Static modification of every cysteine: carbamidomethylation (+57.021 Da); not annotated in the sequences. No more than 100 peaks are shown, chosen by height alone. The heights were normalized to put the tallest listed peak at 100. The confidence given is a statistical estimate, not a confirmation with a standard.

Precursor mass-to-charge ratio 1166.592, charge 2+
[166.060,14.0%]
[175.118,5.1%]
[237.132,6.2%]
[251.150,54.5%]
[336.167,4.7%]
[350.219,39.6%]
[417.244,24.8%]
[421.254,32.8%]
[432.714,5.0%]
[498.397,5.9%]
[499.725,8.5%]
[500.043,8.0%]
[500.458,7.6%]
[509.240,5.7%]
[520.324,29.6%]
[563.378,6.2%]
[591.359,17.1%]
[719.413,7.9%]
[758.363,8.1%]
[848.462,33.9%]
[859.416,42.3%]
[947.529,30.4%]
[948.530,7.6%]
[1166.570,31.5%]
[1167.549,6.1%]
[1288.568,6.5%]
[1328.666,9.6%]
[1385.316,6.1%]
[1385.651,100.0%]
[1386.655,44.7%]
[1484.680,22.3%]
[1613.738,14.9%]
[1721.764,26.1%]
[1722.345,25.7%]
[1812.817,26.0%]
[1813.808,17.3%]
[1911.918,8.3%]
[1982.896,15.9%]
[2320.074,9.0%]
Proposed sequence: IHVAVAQEVPGTGVDTPEDLER
Confidence: 99%
Chemical formula: C100H162N28O36
Monoisotopic mass: 2331.1707 Da
Explained intensity: 65%
Bond coverage: 12 of 21
Source protein: 3-deoxy-manno-octulosonate cytidylyltransferase (kdsB, P04951)
Location: 221-242
Organism: Escherichia coli
Neutral mass: 2331.169 Da
Order not shown by the fragments: I1-H2, P10-D15, P17-D19, L20-E21
Annotated peaks:
175.118 → y1
237.132 → int(HV)
251.150 → b2
350.219 → b3
417.244 → y3
421.254 → b4
520.324 → b5
591.359 → b6
719.413 → b7
758.363 → y6
848.462 → b8
859.416 → y7
947.529 → b9
948.530 → b9 M+1
1385.651 → y13
1386.655 → y13 M+1
1613.738 → y15
1911.918 → y18

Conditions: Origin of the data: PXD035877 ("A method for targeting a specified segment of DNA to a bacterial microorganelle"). The biological source of the sample is Escherichia coli. The sample: strain: JW0336 (Keio collection, lacI deletion); material: affinity-purified Pdu microcompartments; treatment: L-arabinose induction; dose: 0.4% L-arabinose; time: 1 h induction; medium: M9 minimal medium with 0.2% glucose; extract: SDS-PAGE gel band tryptic digest; method: nanoLC C18, solariX XR FT-ICR, HCD MS/MS. The digest was prepared with trypsin. Which fragmentation method? HCD.